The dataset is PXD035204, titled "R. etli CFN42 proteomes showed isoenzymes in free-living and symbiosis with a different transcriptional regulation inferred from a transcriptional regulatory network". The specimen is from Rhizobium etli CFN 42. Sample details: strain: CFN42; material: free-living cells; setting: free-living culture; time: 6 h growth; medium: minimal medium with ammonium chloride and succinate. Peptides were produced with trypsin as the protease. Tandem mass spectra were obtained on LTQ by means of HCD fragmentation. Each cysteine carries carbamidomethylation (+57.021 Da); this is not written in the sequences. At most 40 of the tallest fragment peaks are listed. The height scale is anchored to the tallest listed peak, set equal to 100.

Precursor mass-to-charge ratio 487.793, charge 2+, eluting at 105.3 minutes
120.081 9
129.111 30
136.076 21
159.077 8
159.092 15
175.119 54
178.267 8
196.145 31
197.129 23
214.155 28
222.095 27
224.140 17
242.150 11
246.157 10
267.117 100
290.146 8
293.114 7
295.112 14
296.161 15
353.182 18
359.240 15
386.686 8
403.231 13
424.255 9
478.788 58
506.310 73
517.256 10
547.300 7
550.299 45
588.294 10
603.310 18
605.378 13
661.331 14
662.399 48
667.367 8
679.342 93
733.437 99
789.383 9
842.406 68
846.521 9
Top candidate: QLAGVFLAR (confidence 0.99)
Formula: C45H75N13O11
Theoretical neutral mass: 973.5709 Da
Explained intensity: 44%
Cleavages seen: 8 of 8
Protein's organism: Rhizobium etli
Neutral mass: 973.571 Da
Fragment assignments: 120.08 [F immonium]; 175.12 [y1]; 214.16 [a2]; 224.14 [b2-H2O]; 242.15 [b2]; 246.16 [y2]; 296.16 [b3-NH3]; 353.18 [b4-NH3]; 359.24 [y3]; 478.79 [p-H2O^2+]; 506.31 [y4]; 605.38 [y5]; 662.40 [y6]; 733.44 [y7]; 846.52 [y8]